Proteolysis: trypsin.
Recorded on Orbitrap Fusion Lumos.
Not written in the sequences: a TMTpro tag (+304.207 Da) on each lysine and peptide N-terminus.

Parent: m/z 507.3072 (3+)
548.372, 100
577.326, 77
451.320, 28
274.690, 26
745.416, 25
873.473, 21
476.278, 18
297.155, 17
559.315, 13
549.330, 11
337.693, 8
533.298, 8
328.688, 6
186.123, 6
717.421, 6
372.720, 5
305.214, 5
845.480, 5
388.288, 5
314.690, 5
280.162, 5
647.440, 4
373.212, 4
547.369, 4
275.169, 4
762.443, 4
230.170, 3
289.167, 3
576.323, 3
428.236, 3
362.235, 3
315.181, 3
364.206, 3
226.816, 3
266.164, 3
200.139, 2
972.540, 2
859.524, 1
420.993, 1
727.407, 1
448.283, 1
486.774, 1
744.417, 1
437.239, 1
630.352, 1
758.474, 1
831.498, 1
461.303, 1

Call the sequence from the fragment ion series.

The neutral mass calculated from the precursor m/z 507.3072 and charge 3+ is 1518.900 Da.

For the y series, read from the C-terminus and start from water plus a proton (19.018):
y1 451.320: +432.302 = K(+304.21)
y2 548.372: +97.052 = P
y3 647.440: +99.068 = V
From: last y ion; to: whole peptide (MH+); difference: 872.47 = a stretch of undetermined residues

The b-ion series, read from the N-terminus, with a start of 1.007 (one proton):
b1 362.235: +361.228 = G with the terminal +304.21
b2 476.278: +114.043 = N
b3 577.326: +101.048 = T
b5 745.416: +168.090 = a gap that fits A + P (order open)
b6 873.473: +128.057 = Q
b7 972.540: +99.067 = V
From the final b ion to the full peptide (MH+, water subtracted): 529.36 = a gap that fits K(+304.21) + P (order open)

These steps get as far as GNT[gap 168.090]QVPK, leaving the gaps open.

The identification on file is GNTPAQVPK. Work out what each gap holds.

168.090: PA, 168.090 by calculation
Total: 1518.902 Da calculated, 1518.900 Da from the precursor.

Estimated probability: 99%
Assignments:
451.320 → y1
548.372 → y2
274.690 → y2^2
647.440 → y3
362.235 → b1
476.278 → b2
577.326 → b3
745.416 → b5
873.473 → b6
972.540 → b7
758.474 → y4-NH3
559.315 → b3-H2O
727.407 → b5-H2O
448.283 → a2
549.330 → a3
717.421 → a5
845.480 → a6
297.155 → internal-PAQ
305.214 → cleaved tag